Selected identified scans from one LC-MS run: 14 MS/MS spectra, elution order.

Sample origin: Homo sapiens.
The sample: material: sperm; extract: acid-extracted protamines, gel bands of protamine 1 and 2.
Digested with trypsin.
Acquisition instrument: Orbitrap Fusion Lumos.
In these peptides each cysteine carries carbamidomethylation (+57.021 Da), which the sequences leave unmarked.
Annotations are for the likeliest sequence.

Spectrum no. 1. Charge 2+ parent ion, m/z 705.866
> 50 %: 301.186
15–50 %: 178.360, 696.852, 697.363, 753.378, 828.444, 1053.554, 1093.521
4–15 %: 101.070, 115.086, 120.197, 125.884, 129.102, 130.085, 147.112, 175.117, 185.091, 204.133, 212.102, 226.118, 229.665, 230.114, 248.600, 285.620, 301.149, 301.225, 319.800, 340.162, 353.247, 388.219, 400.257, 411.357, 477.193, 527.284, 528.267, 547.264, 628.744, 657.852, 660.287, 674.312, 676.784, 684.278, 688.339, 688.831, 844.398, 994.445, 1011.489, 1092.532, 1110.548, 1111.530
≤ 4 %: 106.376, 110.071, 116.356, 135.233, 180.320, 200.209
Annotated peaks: 147.112 y1 | 204.133 y2 | 301.186 y3 | 400.257 y4 | 828.444 y8 | 1053.554 y10 | 527.284 y10++ | 230.114 b2 | 1011.489 b9 | 1110.548 b10 | 129.102 y1-H2O | 130.085 y1-NH3 | 212.102 b2-H2O | 340.162 b3-H2O | 994.445 b9-NH3 | 1092.532 b10-H2O | 1093.521 b10-NH3 | 547.264 b10-NH3++ | 101.070 a1 | 696.852 precursor-H2O++ | 697.363 precursor-NH3++ | 226.118 int QP | 528.267 int PHGHV | 110.071 immonium H
Putative IDs: {"QTQPQPHGHVPGK": "very strong"}
Modifications: none; Matched intensity: 67%; Measured neutral mass: 1409.717 Da

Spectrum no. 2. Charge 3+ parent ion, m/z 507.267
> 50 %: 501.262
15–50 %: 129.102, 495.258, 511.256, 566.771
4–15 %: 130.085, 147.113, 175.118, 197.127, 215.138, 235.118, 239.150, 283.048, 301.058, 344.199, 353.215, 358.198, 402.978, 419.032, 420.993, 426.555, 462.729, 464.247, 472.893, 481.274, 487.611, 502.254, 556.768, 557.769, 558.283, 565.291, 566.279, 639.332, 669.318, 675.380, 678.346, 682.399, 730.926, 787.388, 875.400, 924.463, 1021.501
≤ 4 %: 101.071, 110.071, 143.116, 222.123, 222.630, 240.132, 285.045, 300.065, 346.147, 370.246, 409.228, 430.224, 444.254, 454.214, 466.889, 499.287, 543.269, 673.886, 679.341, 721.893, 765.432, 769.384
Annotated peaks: 147.113 y1 | 430.224 y4 | 558.283 y5 | 787.388 y7 | 924.463 y8 | 462.729 y8++ | 1021.501 y9 | 511.256 y9++ | 639.332 y11++ | 426.555 y11+++ | 499.287 b4 | 129.102 y1-H2O | 130.085 y1-NH3 | 669.318 y6-NH3 | 769.384 y7-H2O | 454.214 y8-NH3++ | 502.254 y9-H2O++ | 566.279 y10-H2O++ | 566.771 y10-NH3++ | 353.215 b3-H2O | 481.274 b4-H2O | 358.198 b6-H2O++ | 565.291 b10-H2O++ | 678.346 b12-H2O++ | 215.138 a2 | 501.262 precursor-H2O+++ | 235.118 int PH | 370.246 int LKQ | 101.071 immonium Q | 110.071 immonium H
Putative IDs: {"ELKQPHTQQGPEK": "very strong"}
Modifications: none; Matched intensity: 64%; Measured neutral mass: 1518.779 Da

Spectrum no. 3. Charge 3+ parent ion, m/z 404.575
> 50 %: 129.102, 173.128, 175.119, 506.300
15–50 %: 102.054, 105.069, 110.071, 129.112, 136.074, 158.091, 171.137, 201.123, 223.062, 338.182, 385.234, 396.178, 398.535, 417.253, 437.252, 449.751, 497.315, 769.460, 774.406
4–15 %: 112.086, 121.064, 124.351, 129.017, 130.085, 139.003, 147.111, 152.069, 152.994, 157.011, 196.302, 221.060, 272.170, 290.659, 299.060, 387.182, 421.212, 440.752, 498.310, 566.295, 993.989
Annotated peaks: 175.119 y1 | 272.170 y2 | 497.315 y4 | 769.460 y7 | 385.234 y7++ | 449.751 y8++ | 506.300 y9++ | 201.123 b2 | 158.091 y1-NH3 | 440.752 y8-H2O++ | 173.128 a2 | 387.182 int LESG | 102.054 immonium E | 112.086 immonium R-NH3 | 129.112 immonium R
Putative IDs: {"TVLESGKPKPR": "very strong"}
Modifications: none; Matched intensity: 43%; Measured neutral mass: 1210.703 Da

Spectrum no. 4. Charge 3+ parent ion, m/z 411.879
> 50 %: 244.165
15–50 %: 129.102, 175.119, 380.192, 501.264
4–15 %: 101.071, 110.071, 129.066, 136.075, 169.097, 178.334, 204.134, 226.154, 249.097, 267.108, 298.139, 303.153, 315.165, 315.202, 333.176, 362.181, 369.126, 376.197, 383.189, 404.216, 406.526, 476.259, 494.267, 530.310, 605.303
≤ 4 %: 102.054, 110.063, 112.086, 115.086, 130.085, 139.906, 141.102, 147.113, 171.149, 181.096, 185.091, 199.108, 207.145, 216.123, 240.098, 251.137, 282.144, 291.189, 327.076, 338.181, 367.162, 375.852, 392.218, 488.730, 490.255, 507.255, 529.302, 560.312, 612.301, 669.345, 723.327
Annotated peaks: 147.113 y1 | 204.134 y2 | 333.176 y3 | 404.216 y4 | 501.264 y5 | 251.137 y5++ | 315.165 y6++ | 267.108 b2 | 380.192 b3 | 605.303 b5 | 303.153 b5++ | 129.102 y1-H2O | 130.085 y1-NH3 | 612.301 y6-NH3 | 249.097 b2-H2O | 362.181 b3-H2O | 102.054 a1 | 298.139 int PAE | 476.259 int HLPQ | 101.071 immonium Q | 110.071 immonium H
Putative IDs: {"EHLPQQPAEGK": "very strong"}
Modifications: none; Matched intensity: 39%; Measured neutral mass: 1232.615 Da

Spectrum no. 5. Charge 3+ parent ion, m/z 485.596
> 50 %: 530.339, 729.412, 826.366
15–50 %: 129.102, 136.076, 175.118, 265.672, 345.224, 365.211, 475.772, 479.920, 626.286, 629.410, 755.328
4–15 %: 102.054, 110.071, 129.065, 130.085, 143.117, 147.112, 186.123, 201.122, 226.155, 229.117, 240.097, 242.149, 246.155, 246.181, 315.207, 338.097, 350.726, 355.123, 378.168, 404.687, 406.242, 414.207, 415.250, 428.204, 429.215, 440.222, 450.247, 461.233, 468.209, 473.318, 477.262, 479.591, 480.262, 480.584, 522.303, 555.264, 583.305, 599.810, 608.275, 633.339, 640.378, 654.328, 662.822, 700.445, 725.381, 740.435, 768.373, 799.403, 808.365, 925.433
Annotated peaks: 175.118 y1 | 246.155 y2 | 345.224 y3 | 473.318 y4 | 530.339 y5 | 265.672 y5++ | 629.410 y6 | 315.207 y6++ | 700.445 y7 | 350.726 y7++ | 415.250 y8++ | 414.207 b3 | 626.286 b5 | 755.328 b6 | 378.168 b6++ | 826.366 b7 | 925.433 b8 | 406.242 y8-H2O++ | 608.275 b5-H2O | 808.365 b7-H2O | 404.687 b7-H2O++ | 102.054 a1 | 479.591 precursor-H2O+++ | 479.920 precursor-NH3+++ | 186.123 int GK
Putative IDs: {"ERQPDEAVGKVAR": "very strong"}
Modifications: none; Matched intensity: 49%; Measured neutral mass: 1453.766 Da

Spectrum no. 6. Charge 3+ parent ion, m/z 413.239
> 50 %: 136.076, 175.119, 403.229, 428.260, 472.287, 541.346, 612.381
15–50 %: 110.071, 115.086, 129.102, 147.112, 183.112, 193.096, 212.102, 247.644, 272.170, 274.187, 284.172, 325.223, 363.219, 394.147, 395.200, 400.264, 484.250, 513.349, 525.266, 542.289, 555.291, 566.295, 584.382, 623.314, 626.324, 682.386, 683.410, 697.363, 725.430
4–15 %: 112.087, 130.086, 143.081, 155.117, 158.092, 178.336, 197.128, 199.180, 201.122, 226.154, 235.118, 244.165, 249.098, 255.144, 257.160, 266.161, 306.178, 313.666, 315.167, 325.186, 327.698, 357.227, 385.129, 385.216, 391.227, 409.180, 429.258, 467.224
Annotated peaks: 147.112 y1 | 284.172 y2 | 484.250 y4 | 555.291 y5 | 626.324 y6 | 313.666 y6++ | 697.363 y7 | 357.227 b3 | 428.260 b4 | 541.346 b5 | 612.381 b6 | 683.410 b7 | 129.102 y1-H2O | 130.086 y1-NH3 | 266.161 y2-H2O | 395.200 y3-H2O | 467.224 y4-NH3 | 400.264 a4 | 513.349 a5 | 584.382 a6 | 409.180 int AAEH | 110.071 immonium H | 112.087 immonium R-NH3
Putative IDs: {"RSLALAAAAEHK": "very strong"}
Modifications: none; Matched intensity: 44%; Measured neutral mass: 1236.695 Da

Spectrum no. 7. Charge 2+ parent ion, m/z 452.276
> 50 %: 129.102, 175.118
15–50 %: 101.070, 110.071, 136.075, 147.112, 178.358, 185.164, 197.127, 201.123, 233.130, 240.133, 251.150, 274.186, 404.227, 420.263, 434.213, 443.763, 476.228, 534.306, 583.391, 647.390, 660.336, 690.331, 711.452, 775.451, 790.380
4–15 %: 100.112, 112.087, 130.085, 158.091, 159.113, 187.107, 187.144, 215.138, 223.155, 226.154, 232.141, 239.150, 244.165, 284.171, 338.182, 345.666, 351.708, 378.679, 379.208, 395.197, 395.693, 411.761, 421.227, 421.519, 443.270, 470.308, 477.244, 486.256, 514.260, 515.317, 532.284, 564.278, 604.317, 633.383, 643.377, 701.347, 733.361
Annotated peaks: 175.118 y1 | 274.186 y2 | 421.227 y3 | 534.306 y4 | 647.390 y5 | 775.451 y6 | 158.091 y1-NH3 | 470.308 y4-CH4SO | 583.391 y5-CH4SO | 711.452 y6-CH4SO | 239.150 b2-H2O | 240.133 b2-NH3 | 443.270 precursor-H2O++ | 443.763 precursor-NH3++ | 101.070 immonium Q | 112.087 immonium R-NH3
Putative IDs: {"KQLLM[Oxidation]VR": "very strong"}
Modifications: oxidation on M5; Matched intensity: 34%; Measured neutral mass: 902.537 Da

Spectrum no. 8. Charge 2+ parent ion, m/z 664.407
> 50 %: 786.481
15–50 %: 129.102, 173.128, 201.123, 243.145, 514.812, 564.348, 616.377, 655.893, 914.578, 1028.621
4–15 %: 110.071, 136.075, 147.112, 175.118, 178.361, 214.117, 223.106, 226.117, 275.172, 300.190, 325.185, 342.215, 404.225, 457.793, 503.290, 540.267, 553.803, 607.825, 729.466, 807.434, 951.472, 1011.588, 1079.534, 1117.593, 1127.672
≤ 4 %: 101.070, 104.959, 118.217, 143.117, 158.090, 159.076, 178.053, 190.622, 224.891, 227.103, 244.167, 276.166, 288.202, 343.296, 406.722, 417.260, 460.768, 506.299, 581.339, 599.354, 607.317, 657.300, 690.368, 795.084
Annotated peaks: 175.118 y1 | 276.166 y2 | 404.225 y3 | 503.290 y4 | 616.377 y5 | 729.466 y6 | 786.481 y7 | 914.578 y8 | 457.793 y8++ | 1028.621 y9 | 514.812 y9++ | 564.348 y10++ | 201.123 b2 | 300.190 b3 | 599.354 b6 | 158.090 y1-NH3 | 1011.588 y9-NH3 | 506.299 y9-NH3++ | 581.339 b6-H2O | 173.128 a2 | 655.893 precursor-NH3++ | 214.117 int VN | 243.145 int NK | 342.215 int VNK | 101.070 immonium Q
Putative IDs: {"SLVNKGILVQTR": "very strong"}
Modifications: none; Matched intensity: 70%; Measured neutral mass: 1326.799 Da

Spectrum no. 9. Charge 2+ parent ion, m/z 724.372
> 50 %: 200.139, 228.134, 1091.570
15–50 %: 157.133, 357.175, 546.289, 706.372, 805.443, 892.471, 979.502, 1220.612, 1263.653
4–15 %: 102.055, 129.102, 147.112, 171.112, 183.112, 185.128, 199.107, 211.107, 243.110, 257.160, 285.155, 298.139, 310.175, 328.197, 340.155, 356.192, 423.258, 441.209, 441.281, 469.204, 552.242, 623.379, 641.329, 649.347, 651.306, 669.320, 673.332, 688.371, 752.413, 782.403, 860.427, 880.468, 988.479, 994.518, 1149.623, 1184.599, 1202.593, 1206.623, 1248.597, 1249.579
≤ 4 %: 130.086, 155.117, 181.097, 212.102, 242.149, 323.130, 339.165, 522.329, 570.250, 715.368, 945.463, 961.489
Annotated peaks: 147.112 y1 | 310.175 y2 | 423.258 y3 | 522.329 y4 | 623.379 y5 | 752.413 y6 | 880.468 y7 | 994.518 y8 | 1091.570 y9 | 546.289 y9++ | 1220.612 y10 | 228.134 b2 | 357.175 b3 | 129.102 y1-H2O | 130.086 y1-NH3 | 1202.593 y10-H2O | 211.107 b2-NH3 | 339.165 b3-H2O | 200.139 a2 | 715.368 precursor-H2O++ | 212.102 int PN | 243.110 int NQ | 469.204 int EPNQ | 570.250 int PNQET | 669.320 int PNQETV | 102.055 immonium E
Putative IDs: {"NLEPNQETVIYK": "very strong"}
Modifications: none; Matched intensity: 51%; Measured neutral mass: 1446.729 Da
Probable co-eluting peptide: AIGGGLSSVGGGSSTIK [z=2] - 185.128 b2 | 242.149 b3 | 356.192 b5 | 649.347 y7 | 706.372 y8 | 805.443 y9 | 892.471 y10 | 979.502 y11 | 1206.623 y14 | 1263.653 y15

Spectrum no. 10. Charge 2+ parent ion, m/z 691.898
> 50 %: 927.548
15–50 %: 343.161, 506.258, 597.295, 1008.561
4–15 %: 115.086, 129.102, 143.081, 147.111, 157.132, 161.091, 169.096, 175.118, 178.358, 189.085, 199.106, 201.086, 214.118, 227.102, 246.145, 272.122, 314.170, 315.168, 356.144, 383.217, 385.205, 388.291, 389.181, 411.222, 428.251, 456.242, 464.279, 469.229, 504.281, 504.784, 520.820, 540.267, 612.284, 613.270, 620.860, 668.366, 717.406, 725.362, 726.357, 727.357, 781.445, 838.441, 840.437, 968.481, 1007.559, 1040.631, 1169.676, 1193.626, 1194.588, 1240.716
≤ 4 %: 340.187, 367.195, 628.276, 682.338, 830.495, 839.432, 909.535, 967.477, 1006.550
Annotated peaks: 147.111 y1 | 388.291 y3 | 717.406 y6 | 830.495 y7 | 927.548 y8 | 464.279 y8++ | 1040.631 y9 | 520.820 y9++ | 1169.676 y10 | 1240.716 y11 | 620.860 y11++ | 143.081 b2 | 214.118 b3 | 343.161 b4 | 456.242 b5 | 129.102 y1-H2O | 909.535 y8-H2O | 115.086 a2 | 315.168 a4 | 428.251 a5 | 201.086 int AE | 272.122 int AAE | 314.170 int AEL | 340.187 int ELP | 385.205 int AAEL | 411.222 int AELP | 540.267 int PLEAE
Putative IDs: {"AAAELPLEAEKIK": "very strong"}
Modifications: none; Matched intensity: 56%; Measured neutral mass: 1381.781 Da

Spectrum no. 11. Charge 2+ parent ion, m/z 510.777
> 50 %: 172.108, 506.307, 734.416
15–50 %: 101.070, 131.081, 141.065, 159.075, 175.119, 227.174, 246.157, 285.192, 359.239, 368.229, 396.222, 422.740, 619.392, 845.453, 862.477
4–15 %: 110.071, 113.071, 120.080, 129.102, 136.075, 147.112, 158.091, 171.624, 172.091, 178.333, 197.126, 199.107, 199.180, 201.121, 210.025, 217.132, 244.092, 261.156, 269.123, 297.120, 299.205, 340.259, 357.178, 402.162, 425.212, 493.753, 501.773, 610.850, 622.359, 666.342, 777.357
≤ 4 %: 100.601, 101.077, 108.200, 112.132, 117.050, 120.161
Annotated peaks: 175.119 y1 | 246.157 y2 | 359.239 y3 | 506.307 y4 | 619.392 y5 | 734.416 y6 | 862.477 y7 | 159.075 b2 | 402.162 b4 | 158.091 y1-NH3 | 845.453 y7-NH3 | 422.740 y7-H2O++ | 141.065 b2-H2O | 269.123 b3-H2O | 131.081 a2 | 501.773 precursor-H2O++ | 244.092 int QD | 357.178 int QDL | 101.070 immonium Q | 120.080 immonium F
Putative IDs: {"GTQDLFLAR": "very strong"}
Modifications: none; Matched intensity: 52%; Measured neutral mass: 1019.539 Da

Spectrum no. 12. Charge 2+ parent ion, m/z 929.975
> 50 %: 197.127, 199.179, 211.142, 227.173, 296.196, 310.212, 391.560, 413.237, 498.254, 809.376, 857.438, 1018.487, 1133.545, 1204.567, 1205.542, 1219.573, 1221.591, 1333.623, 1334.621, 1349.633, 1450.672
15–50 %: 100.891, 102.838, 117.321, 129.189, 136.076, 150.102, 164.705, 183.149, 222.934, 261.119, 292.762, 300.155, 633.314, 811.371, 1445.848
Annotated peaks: 1133.545 y9 | 1204.567 y10 | 1333.623 y11 | 227.173 b2 | 413.237 b4 | 199.179 a2 | 300.155 int LAD | 1334.621 y11 iso1
Putative IDs: {"ILADIEADEENLKETR": "strong"}
Modifications: none; Matched intensity: 28%; Measured neutral mass: 1857.935 Da

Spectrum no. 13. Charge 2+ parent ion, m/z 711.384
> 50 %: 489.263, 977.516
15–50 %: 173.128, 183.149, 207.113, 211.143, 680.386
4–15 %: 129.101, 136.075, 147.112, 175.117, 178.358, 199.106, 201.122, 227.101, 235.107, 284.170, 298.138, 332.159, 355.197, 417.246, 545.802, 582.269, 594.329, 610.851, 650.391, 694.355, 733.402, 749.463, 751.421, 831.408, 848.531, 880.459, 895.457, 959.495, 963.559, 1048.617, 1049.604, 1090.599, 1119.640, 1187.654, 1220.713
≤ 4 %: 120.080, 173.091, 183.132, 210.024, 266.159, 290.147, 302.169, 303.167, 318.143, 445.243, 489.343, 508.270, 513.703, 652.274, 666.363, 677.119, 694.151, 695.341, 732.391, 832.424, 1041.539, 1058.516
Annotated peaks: 147.112 y1 | 284.170 y2 | 680.386 y5 | 751.421 y6 | 880.459 y7 | 977.516 y8 | 489.263 y8++ | 1090.599 y9 | 545.802 y9++ | 1187.654 y10 | 594.329 y10++ | 235.107 b2 | 332.159 b3 | 445.243 b4 | 129.101 y1-H2O | 266.159 y2-H2O | 959.495 y8-H2O | 207.113 a2 | 417.246 a4 | 183.149 int PL-CO | 199.106 int PE-CO | 211.143 int PL | 227.101 int PE | 298.138 int PEA | 694.355 int PEAPWI | 136.075 immonium Y
Putative IDs: {"YAPLPEAPWIHK": "very strong"}
Modifications: none; Matched intensity: 69%; Measured neutral mass: 1420.753 Da

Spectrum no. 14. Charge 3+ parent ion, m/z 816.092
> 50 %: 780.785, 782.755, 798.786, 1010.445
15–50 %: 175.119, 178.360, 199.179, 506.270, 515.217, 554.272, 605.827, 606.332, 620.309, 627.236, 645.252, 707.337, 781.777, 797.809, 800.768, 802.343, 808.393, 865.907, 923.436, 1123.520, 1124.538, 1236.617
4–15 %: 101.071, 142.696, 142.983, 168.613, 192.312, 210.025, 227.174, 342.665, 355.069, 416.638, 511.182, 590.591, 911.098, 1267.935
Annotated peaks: 175.119 y1 | 506.270 y4 | 620.309 y5 | 707.337 y6 | 808.393 y7 | 923.436 y8 | 1010.445 y9 | 1123.520 y10 | 1236.617 y11 | 227.174 b2 | 199.179 a2 | 101.071 immonium Q
Putative IDs: {"ILDINSQVQQALLSDTSNPAYR": "strong"}
Modifications: none; Matched intensity: 33%; Measured neutral mass: 2445.254 Da